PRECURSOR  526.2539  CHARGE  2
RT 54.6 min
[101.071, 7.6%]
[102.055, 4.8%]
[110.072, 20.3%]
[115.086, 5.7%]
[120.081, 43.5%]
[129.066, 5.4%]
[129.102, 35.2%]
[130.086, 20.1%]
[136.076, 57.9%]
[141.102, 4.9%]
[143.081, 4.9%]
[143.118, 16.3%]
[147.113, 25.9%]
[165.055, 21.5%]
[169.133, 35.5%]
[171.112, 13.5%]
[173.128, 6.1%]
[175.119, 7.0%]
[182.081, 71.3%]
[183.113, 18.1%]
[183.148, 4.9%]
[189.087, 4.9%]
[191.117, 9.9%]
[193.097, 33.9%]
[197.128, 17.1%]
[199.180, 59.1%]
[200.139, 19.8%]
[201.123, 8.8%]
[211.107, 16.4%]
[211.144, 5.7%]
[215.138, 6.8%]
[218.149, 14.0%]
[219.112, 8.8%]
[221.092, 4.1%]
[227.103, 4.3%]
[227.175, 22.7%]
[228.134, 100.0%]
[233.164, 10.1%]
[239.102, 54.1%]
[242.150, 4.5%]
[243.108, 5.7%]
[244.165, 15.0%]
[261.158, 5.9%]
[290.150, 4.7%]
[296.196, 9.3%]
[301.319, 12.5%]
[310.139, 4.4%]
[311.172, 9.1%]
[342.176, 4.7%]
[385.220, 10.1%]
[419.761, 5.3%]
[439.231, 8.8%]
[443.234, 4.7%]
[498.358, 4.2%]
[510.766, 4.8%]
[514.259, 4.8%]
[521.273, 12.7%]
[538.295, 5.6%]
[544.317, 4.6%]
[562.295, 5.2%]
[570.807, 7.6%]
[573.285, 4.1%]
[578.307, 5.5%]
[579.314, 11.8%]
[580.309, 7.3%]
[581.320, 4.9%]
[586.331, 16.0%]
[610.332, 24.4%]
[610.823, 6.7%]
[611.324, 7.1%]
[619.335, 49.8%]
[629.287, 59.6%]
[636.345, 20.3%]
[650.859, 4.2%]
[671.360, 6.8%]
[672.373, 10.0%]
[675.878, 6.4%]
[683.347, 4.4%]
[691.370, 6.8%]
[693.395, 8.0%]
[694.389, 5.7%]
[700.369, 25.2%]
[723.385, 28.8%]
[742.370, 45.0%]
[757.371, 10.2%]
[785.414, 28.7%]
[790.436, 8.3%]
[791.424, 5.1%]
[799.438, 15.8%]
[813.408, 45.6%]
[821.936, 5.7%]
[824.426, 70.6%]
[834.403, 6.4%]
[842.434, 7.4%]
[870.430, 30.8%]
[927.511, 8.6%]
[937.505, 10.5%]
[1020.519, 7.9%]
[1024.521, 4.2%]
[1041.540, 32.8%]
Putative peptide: RLDEDLAGY
Match confidence: confident
Other possibilities: none close
Modified residues: none; Theoretical neutral mass: 1050.4982 Da; Cleavages seen: 6 of 8; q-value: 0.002; Protein's organism: Mus musculus; Termini: one end was not made by the enzyme
Peak annotations: Imm-E (102.055) | Imm-Y (136.076) | y1 (182.081) | y2-H2O (221.092) | y2 (239.102) | LAG internal (242.150) | y3 (310.139) | b3 (385.220) | b4 (514.259) | b5 (629.287) | b6 (742.370) | a7 (785.414) | b7 (813.408) | a8 (842.434) | b8 (870.430)

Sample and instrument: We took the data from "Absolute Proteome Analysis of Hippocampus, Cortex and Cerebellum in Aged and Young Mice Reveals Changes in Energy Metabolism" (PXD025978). Organism: Mus musculus. Conditions of this sample: strain: C57BL/10J; extract: SDS lysate, MED FASP LysC and trypsin digest. Digested with trypsin. Fragmentation by HCD; spectra measured on Q Exactive HF.